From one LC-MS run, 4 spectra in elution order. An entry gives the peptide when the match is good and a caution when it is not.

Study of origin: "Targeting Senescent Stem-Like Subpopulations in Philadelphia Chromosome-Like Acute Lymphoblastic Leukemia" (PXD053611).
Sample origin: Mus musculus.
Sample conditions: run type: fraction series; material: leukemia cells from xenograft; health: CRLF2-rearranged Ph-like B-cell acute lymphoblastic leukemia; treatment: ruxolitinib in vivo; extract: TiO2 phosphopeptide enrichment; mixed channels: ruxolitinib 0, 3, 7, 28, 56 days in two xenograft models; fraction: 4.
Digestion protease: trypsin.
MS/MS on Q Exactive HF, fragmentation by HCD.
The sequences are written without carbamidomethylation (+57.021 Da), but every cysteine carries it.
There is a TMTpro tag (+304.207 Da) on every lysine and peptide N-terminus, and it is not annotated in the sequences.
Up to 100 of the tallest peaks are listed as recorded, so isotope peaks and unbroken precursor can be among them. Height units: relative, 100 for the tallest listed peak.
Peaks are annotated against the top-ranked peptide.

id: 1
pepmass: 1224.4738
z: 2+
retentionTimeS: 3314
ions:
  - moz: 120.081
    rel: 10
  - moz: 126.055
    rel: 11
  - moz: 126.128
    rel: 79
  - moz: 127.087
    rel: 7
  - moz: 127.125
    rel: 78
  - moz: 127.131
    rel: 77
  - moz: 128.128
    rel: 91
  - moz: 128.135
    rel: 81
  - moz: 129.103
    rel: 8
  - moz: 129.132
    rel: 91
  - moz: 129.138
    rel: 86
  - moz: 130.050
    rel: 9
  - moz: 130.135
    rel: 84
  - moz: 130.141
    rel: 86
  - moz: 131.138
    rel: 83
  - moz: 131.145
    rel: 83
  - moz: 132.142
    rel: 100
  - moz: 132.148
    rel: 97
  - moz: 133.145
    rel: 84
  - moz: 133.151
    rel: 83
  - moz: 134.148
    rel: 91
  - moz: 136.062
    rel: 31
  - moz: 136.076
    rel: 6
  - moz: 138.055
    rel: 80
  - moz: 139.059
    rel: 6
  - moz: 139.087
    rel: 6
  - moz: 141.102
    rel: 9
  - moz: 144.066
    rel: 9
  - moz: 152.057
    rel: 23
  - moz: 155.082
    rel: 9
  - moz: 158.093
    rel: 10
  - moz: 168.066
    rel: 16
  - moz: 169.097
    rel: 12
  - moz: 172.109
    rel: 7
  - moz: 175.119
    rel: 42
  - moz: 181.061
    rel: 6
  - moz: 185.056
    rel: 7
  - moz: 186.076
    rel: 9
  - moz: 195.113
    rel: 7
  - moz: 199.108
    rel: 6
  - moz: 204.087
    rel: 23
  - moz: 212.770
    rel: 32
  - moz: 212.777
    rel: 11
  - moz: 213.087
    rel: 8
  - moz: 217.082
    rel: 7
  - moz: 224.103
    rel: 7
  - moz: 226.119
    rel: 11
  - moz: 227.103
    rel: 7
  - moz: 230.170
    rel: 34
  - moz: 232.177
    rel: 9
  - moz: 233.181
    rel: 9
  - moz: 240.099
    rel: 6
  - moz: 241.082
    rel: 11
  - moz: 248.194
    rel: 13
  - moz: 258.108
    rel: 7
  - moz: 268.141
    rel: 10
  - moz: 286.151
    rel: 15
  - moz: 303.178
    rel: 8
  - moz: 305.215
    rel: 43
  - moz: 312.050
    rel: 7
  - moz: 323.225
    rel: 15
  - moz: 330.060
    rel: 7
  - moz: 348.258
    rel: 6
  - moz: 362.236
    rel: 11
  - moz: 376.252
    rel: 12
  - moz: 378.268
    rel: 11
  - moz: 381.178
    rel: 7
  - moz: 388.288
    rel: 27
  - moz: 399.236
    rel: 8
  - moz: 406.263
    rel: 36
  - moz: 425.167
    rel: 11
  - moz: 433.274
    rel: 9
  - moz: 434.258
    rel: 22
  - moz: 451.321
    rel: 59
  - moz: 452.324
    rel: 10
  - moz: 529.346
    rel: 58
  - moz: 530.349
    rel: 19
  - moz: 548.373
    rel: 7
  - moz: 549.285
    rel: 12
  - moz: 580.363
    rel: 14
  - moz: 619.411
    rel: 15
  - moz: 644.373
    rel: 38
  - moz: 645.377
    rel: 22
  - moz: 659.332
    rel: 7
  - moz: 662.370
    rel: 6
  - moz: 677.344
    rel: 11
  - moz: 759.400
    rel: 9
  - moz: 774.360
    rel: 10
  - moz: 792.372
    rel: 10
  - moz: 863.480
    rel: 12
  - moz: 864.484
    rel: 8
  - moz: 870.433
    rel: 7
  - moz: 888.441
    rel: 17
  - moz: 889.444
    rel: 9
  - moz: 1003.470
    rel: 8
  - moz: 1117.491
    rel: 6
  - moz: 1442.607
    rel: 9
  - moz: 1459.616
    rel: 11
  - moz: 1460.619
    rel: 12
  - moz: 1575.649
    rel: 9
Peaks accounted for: 175.12: y_1 | 303.18: y_2 | 529.35: y_4 | 644.37: y_5 | 759.40: y_6 | 888.44: y_7 | 1003.47: y_8 | 406.26: b_1 | 158.09: y_1-NH3 | 286.15: y_2-NH3 | 399.24: y_3-NH3 | 870.43: y_7-H2O | 1459.62: y_12-H3PO4 | 677.34: b_4-H3PO4 | 792.37: b_5-H3PO4 | 378.27: a_1 | 305.22: intact tag | 126.13: reporter | 127.13: reporter | 127.13: reporter | 128.13: reporter | 128.14: reporter | 129.13: reporter | 129.14: reporter | 130.14: reporter | 130.14: reporter | 131.14: reporter | 131.15: reporter | 132.14: reporter | 132.15: reporter | 133.15: reporter | 133.15: reporter | 134.15: reporter | 530.35: y_4 iso1 | 645.38: y_5 iso1 | 889.44: y_7 iso1 | 1460.62: y_12-H3PO4 iso1
Leading candidate: TSS(+79.97)DDES(+79.97)EEDEDDLLQR via the M+1 peak
Reliability: 70%
Next best: TS(+79.97)SDDES(+79.97)EEDEDDLLQR via the M+1 peak (prob. 25%)
The doubt is over which residue is modified.

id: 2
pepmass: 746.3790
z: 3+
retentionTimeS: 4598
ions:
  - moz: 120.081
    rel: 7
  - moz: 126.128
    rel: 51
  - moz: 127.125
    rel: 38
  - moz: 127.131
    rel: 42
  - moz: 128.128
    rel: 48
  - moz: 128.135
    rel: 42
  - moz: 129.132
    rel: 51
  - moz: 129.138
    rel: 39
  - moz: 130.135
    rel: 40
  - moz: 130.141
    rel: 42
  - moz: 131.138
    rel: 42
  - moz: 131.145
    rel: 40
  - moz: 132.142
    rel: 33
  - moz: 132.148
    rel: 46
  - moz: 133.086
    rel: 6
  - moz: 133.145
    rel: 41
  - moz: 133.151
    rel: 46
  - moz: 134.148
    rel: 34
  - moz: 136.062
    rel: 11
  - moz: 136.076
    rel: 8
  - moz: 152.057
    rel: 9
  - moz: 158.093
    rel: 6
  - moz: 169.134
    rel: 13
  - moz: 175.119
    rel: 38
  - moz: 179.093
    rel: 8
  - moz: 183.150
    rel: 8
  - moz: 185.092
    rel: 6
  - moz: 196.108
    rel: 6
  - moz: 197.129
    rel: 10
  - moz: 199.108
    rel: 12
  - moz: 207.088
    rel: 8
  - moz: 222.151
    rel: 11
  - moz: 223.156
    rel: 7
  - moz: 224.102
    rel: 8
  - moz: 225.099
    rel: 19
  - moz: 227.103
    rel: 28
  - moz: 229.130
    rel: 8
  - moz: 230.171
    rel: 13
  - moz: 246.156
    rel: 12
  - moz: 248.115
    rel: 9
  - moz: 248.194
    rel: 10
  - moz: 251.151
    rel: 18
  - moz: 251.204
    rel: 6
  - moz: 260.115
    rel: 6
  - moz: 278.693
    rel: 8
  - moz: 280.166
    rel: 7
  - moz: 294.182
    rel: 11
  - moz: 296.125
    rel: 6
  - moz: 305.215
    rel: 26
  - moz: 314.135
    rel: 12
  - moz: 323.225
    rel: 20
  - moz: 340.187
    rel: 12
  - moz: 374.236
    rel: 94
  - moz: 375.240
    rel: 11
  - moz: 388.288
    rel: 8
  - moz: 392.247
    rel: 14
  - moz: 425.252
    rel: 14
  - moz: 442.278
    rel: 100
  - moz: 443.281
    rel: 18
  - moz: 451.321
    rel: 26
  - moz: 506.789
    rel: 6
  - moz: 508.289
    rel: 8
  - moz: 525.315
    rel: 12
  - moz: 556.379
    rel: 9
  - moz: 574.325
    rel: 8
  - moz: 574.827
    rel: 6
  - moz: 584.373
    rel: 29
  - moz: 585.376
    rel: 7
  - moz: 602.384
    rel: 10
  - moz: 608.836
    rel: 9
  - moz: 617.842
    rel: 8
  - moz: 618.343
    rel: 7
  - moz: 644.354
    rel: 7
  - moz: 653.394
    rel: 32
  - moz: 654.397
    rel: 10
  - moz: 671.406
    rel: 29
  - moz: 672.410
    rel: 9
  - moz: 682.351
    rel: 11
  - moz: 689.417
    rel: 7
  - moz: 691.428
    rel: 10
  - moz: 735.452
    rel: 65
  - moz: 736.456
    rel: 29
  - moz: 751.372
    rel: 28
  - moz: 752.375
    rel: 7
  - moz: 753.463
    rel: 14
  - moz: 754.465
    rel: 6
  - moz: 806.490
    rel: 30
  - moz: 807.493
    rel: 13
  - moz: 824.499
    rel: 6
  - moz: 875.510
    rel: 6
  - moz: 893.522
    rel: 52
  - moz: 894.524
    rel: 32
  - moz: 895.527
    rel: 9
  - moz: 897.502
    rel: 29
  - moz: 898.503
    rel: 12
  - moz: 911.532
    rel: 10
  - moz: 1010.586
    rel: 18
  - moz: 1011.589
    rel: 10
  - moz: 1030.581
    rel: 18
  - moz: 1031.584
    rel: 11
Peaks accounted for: 175.12: y_1 | 246.16: y_2 | 442.28: y_4 | 682.35: b_3 | 158.09: y_1-NH3 | 229.13: y_2-NH3 | 425.25: y_4-NH3 | 525.32: y_5-H3PO4 | 735.45: y_7-H3PO4 | 806.49: y_8-H3PO4 | 893.52: y_9-H3PO4 | 1030.58: y_10-H3PO4 | 584.37: b_3-H3PO4 | 671.41: b_4-H3PO4 | 751.37: b_4-H2O | 897.50: b_6-H3PO4 | 1010.59: b_7-H3PO4 | 574.33: b_8-H3PO4++ | 617.84: b_9-H3PO4++ | 169.13: internal PV-CO | 185.09: internal SP | 197.13: internal PV | 199.11: internal PE-CO | 207.09: internal HS-H2O | 223.16: internal LH-CO | 225.10: internal HS | 227.10: internal PE | 251.15: internal LH | 296.13: internal SPE-H2O | 314.14: internal SPE | 340.19: internal PEL | 305.22: intact tag | 126.13: reporter | 127.13: reporter | 127.13: reporter | 128.13: reporter | 128.14: reporter | 129.13: reporter | 129.14: reporter | 130.14: reporter | 130.14: reporter | 131.14: reporter | 131.15: reporter | 132.14: reporter | 132.15: reporter | 133.15: reporter | 133.15: reporter | 134.15: reporter | 443.28: y_4 iso1 | 574.83: b_8-H3PO4++ iso1 | 585.38: b_3-H3PO4 iso1 | 618.34: b_9-H3PO4++ iso1 | 672.41: b_4-H3PO4 iso1 | 736.46: y_7-H3PO4 iso1 | 752.38: b_4-H2O iso1 | 807.49: y_8-H3PO4 iso1 | 894.52: y_9-H3PO4 iso1 | 895.53: y_9-H3PO4 iso2 | 898.50: b_6-H3PO4 iso1 | 1011.59: b_7-H3PO4 iso1 | 1031.58: y_10-H3PO4 iso1
Leading candidate: S(+79.97)PISPELHSAPLT(+79.97)PVAR via the M+1 peak
Reliability: 95%
Modifications: phosphorylation on S1 and phosphorylation on T13

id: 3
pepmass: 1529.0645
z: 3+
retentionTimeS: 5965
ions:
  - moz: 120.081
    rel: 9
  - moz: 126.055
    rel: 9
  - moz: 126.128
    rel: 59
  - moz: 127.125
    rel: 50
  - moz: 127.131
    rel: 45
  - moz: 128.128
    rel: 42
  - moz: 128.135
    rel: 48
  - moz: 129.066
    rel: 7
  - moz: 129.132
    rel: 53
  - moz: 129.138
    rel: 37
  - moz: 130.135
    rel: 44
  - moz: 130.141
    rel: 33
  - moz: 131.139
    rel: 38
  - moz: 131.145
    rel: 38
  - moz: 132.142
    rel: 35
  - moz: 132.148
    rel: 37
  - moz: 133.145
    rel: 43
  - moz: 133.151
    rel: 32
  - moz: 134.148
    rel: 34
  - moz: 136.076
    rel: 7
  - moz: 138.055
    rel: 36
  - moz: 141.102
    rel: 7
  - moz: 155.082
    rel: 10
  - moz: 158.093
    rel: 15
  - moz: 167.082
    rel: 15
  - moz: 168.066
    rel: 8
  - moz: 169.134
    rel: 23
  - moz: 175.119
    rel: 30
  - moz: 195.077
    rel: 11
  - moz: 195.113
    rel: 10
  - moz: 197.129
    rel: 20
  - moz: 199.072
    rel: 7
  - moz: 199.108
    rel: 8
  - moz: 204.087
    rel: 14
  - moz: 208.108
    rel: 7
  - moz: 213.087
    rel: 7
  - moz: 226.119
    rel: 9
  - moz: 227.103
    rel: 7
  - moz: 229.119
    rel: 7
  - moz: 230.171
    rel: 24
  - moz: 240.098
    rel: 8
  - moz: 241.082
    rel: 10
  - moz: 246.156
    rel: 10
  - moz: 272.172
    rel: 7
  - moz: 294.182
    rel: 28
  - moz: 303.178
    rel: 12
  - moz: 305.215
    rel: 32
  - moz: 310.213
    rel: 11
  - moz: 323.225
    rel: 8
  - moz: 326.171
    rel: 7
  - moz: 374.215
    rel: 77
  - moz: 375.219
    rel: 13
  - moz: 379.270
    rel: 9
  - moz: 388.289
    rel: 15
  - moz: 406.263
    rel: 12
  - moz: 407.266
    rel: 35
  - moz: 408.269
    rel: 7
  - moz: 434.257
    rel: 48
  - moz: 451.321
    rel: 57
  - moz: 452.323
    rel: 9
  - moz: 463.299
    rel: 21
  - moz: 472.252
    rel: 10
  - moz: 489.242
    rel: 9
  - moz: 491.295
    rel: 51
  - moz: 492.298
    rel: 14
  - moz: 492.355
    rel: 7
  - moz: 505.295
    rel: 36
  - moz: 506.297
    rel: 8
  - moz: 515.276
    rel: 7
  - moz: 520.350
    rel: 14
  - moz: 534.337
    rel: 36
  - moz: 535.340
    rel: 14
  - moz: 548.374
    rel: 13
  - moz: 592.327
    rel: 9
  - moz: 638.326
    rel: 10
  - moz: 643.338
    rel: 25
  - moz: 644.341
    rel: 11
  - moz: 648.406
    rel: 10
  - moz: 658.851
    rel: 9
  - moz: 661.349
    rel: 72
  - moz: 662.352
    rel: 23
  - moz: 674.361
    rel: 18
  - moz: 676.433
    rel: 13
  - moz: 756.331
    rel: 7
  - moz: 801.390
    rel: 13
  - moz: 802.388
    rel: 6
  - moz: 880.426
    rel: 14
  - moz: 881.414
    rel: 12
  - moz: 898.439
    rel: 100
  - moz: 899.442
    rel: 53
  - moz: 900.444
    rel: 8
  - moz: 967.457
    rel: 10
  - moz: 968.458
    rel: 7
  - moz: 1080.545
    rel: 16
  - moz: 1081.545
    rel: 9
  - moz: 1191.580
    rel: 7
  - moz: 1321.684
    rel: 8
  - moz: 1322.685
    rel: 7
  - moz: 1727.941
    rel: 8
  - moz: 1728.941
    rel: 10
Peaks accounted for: 175.12: y_1 | 246.16: y_2 | 303.18: y_3 | 374.22: y_4 | 489.24: y_5 | 801.39: y_8 | 898.44: y_9 | 434.26: b_1 | 505.30: b_2 | 592.33: b_3 | 158.09: y_1-NH3 | 880.43: y_9-H2O | 881.41: y_9-NH3 | 967.46: y_10-H3PO4 | 1080.55: y_11-H3PO4 | 1321.68: y_13-H3PO4 | 1727.94: y_17-H3PO4 | 661.35: b_4-H3PO4 | 406.26: a_1 | 226.12: internal GPA | 294.18: internal PPV | 310.21: internal PVL | 326.17: internal EPV | 407.27: internal PPVL | 520.35: internal PPVLI | 648.41: internal PPVLIQ | 674.36: internal PPTHIQ | 305.22: intact tag | 126.13: reporter | 127.13: reporter | 127.13: reporter | 128.13: reporter | 128.14: reporter | 129.13: reporter | 129.14: reporter | 130.14: reporter | 130.14: reporter | 131.14: reporter | 131.15: reporter | 132.14: reporter | 132.15: reporter | 133.15: reporter | 133.15: reporter | 134.15: reporter | 375.22: y_4 iso1 | 408.27: internal PPVL iso1 | 506.30: b_2 iso1 | 662.35: b_4-H3PO4 iso1 | 802.39: y_8 iso1 | 899.44: y_9 iso1 | 900.44: y_9 iso2 | 968.46: y_10-H3PO4 iso1 | 1081.55: y_11-H3PO4 iso1 | 1322.69: y_13-H3PO4 iso1 | 1728.94: y_17-H3PO4 iso1
Leading candidate: EASS(+79.97)PPTHIQLQEEM(+15.99)EPVEGPAPPVLIQLS(+79.97)PPNTDAGAR via the M+2 peak
Reliability: 85%
Modifications: phosphorylation on S4, oxidation on M15 and phosphorylation on S30

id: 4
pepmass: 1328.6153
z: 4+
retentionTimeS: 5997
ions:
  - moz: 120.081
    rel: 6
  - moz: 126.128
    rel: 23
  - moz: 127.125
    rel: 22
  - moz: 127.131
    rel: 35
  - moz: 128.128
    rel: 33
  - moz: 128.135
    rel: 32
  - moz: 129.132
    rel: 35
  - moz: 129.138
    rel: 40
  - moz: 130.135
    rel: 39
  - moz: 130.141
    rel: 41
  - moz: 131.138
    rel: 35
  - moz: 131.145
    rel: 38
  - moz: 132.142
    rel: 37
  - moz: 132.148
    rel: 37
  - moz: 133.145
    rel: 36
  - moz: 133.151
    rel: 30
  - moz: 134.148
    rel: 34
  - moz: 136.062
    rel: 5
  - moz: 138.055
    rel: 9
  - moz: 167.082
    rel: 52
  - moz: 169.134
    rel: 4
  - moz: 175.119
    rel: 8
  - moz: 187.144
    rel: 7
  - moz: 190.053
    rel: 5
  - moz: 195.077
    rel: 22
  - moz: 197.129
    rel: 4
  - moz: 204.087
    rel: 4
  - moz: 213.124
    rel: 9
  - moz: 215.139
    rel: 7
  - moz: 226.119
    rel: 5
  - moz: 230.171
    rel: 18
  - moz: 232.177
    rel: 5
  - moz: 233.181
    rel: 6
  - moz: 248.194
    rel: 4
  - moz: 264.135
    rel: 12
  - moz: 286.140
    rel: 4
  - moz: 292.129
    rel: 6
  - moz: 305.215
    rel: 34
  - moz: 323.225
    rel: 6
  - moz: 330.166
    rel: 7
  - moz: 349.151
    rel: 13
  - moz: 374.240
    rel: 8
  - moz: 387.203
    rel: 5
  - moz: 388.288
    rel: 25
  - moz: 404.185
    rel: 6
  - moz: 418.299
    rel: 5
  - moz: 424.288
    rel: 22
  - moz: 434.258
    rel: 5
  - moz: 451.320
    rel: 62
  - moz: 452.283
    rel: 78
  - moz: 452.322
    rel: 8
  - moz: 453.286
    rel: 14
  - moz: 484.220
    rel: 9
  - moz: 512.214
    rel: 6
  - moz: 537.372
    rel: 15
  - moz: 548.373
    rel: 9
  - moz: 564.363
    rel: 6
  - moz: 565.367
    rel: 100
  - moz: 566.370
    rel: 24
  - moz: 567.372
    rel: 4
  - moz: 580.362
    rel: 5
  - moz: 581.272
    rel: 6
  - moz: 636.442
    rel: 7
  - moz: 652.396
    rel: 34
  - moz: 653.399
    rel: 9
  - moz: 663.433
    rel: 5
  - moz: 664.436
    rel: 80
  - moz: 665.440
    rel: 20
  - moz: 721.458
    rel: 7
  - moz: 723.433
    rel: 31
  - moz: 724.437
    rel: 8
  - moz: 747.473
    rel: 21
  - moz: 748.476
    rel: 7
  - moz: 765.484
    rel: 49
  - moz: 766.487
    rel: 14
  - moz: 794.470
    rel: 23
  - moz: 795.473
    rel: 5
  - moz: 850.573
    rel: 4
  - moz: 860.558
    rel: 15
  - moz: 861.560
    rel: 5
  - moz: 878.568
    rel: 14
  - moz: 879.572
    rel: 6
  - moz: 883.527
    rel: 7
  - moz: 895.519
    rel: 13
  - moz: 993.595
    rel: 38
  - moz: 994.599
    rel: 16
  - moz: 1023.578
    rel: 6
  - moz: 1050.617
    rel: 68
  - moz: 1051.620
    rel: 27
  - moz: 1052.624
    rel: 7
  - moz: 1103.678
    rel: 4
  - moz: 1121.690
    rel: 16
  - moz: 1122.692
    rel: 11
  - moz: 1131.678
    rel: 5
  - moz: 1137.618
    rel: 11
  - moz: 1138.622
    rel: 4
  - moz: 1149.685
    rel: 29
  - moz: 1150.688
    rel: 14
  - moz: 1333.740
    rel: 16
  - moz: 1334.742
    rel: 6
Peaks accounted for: 451.32: y_1 | 652.40: y_3 | 765.48: y_4 | 993.60: y_6 | 1149.69: y_7 | 452.28: b_1 | 747.47: y_4-H2O | 374.24: y_4-H2O++ | 1131.68: y_7-H2O | 424.29: a_1 | 120.08: F immonium | 305.22: intact tag | 126.13: reporter | 127.13: reporter | 127.13: reporter | 128.13: reporter | 128.14: reporter | 129.13: reporter | 129.14: reporter | 130.14: reporter | 130.14: reporter | 131.14: reporter | 131.15: reporter | 132.14: reporter | 132.15: reporter | 133.15: reporter | 133.15: reporter | 134.15: reporter | 452.32: y_1 iso1 | 453.29: b_1 iso1 | 653.40: y_3 iso1 | 748.48: y_4-H2O iso1 | 766.49: y_4 iso1 | 994.60: y_6 iso1 | 1150.69: y_7 iso1
Leading candidate: FSHSACYYDANQSM(+15.99)YVFGGCTQSSCNAAFNDLWRLDLNSK via the M+2 peak
Reliability: 50%